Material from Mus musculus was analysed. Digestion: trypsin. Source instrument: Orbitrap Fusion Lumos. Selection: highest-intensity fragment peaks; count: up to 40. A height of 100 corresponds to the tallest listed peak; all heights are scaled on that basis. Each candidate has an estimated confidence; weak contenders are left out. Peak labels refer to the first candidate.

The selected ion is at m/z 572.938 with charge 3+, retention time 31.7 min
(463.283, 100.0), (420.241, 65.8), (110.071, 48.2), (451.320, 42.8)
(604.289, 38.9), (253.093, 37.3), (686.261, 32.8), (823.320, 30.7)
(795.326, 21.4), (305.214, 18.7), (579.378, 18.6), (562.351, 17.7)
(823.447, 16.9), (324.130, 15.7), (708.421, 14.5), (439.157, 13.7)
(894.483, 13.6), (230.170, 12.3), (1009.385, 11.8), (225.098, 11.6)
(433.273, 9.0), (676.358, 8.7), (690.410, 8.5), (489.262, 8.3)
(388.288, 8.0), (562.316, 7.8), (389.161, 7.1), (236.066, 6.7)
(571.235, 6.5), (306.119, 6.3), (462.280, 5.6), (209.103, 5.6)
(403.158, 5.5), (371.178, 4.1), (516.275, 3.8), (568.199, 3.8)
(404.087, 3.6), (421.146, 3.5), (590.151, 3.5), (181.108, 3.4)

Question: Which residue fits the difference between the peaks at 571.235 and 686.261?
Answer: They sit 115.026 apart, and that matches aspartate (D) (residue mass 115.027).

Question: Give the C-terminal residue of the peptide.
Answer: Lysine (K).

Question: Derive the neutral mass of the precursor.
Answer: Using (m/z − 1.00728) × 3, the mass is 1715.792 Da.

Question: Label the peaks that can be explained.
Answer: {"451.320": "y1 +K[+304.2071]", "579.378": "y2 +Q", "708.421": "y3 +E", "823.447": "y4 +D", "894.483": "y5 +A", "516.275": "y6^2 +H", "420.241": "b1 +[+304.2071]-D", "571.235": "b2 +C[+47.9847]", "686.261": "b3 +D", "823.320": "b4 +H", "1009.385": "b6 +AD", "562.351": "y2-NH3", "690.410": "y3-H2O", "403.158": "b4-H2O^2", "795.326": "a4", "181.108": "int(HA-CO)", "209.103": "int(HA)", "225.098": "int(DH-CO)", "253.093": "int(DH)", "324.130": "int(DHA)", "404.087": "int(C[+47.9847]DH)", "439.157": "int(DHAD)", "110.071": "imm(H)", "305.214": "intact tag"}

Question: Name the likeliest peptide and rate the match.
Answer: [+304.2071]-DC[+47.9847]DHADEQK[+304.2071]
Estimated confidence: fairly high

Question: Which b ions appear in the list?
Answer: b1, b2, b3, b4 and b6.

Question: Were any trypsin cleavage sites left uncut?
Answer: Zero missed sites.